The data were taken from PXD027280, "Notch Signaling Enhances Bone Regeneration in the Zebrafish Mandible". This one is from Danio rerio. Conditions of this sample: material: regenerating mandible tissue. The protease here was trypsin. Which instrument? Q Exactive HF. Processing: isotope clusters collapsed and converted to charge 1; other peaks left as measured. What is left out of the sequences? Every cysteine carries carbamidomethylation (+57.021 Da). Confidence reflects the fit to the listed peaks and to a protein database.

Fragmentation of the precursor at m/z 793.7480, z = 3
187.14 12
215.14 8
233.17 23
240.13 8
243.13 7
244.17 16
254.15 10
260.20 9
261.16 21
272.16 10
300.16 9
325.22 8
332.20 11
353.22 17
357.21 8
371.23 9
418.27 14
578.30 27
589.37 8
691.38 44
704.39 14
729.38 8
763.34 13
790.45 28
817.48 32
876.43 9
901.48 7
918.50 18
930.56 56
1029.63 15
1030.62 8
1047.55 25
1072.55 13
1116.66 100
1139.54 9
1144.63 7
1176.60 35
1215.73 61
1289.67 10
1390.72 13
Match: IFAMANDLITIEEQVLCSALK [almost certain, 99%]
Calculated mass: 2378.2226 Da; Mass error: -0.2 ppm; Intensity explained: 48%; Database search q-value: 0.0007; Protein's organism: Danio rerio; Precursor neutral mass: 2378.222 Da; Stretches of unproven order: I1-F2, M4-D7, S18-A19, L20-K21
Assigned peaks: {"187.14": "int. IT-CO", "215.14": "int. IT", "233.17": "a2", "243.13": "int. IE", "254.15": "int. SAL-H2O", "260.20": "y2", "261.16": "b2", "272.16": "int. SAL", "332.20": "b3", "418.27": "y4", "578.30": "y5", "691.38": "y6", "763.34": "b7", "790.45": "y7", "876.43": "b8", "901.48": "y8-NH3", "918.50": "y8", "1047.55": "y9", "1072.55": "b10-H2O", "1176.60": "y10", "1289.67": "y11", "1390.72": "y12"}